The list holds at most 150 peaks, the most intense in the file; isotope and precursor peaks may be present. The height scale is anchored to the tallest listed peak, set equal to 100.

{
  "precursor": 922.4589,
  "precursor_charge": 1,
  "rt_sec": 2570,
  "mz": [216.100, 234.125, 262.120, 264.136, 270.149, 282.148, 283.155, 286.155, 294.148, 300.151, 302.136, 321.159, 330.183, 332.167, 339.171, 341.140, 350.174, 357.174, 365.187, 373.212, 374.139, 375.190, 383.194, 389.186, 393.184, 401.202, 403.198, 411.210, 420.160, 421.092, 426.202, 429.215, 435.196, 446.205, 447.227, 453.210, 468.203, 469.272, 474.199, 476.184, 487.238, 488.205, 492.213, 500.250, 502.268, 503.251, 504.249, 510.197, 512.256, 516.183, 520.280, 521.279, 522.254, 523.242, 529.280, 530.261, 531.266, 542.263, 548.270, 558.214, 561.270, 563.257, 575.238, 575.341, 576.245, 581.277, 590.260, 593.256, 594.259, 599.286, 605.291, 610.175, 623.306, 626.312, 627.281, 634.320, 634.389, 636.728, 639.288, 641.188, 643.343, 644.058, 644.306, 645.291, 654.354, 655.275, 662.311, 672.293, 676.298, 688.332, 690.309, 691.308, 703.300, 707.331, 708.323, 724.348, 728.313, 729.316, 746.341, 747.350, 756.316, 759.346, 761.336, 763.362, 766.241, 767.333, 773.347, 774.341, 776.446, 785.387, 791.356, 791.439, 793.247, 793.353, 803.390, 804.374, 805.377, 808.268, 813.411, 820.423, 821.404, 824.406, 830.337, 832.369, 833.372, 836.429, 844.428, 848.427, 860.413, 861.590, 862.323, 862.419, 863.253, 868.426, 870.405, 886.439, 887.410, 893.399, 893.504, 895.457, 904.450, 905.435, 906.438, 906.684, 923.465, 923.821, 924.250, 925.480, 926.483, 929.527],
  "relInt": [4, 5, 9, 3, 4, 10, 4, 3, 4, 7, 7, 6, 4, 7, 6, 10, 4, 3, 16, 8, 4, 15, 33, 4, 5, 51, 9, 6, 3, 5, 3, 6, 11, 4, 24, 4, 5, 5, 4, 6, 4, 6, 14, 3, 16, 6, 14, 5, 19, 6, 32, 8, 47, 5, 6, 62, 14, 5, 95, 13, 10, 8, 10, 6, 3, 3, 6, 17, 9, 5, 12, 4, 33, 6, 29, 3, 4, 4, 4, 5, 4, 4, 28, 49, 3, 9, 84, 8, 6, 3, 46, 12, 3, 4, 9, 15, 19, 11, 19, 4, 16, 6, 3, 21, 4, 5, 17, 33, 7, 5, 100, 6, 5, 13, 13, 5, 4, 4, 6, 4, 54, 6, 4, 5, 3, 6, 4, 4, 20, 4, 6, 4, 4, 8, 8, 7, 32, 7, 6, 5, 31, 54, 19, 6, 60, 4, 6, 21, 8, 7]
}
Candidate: TPTTFNEL - near certain, 99%
Modifications: none
Calculated mass: 921.4444 Da
Error: +7.9 ppm
Matched intensity: 55%
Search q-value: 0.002
Taxon: Homo sapiens
Order not fixed by the main ion series: none
Annotation: 375.190 y3; 522.254 y4; 623.306 y5; 724.348 y6; 821.404 y7; 300.151 b3; 401.202 b4; 548.270 b5; 662.311 b6; 791.356 b7; 357.174 y3-H2O; 504.249 y4-H2O; 605.291 y5-H2O; 707.331 y6-NH3; 803.390 y7-H2O; 804.374 y7-NH3; 383.194 b4-H2O; 530.261 b5-H2O; 644.306 b6-H2O; 645.291 b6-NH3; 773.347 b7-H2O; 373.212 a4; 520.280 a5; 634.320 a6; 763.362 a7; 904.450 prec-H2O; 905.435 prec-NH3; 234.125 internal FN-CO; 262.120 internal FN; 350.174 internal TTF; 447.227 internal PTTF; 492.213 internal TFNE; 561.270 internal PTTFN; 690.309 internal PTTFNE; 521.279 a5+i; 531.266 b5-H2O+i; 691.308 internal PTTFNE+i; 805.377 y7-NH3+i; 906.438 prec-NH3+i

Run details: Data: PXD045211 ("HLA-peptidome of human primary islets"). Biological source: Homo sapiens. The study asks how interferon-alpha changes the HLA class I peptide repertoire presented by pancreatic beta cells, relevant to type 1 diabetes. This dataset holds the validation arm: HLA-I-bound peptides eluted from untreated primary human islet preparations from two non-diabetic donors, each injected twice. Enzyme: none (no digestion step). Data were collected on timsTOF SCP.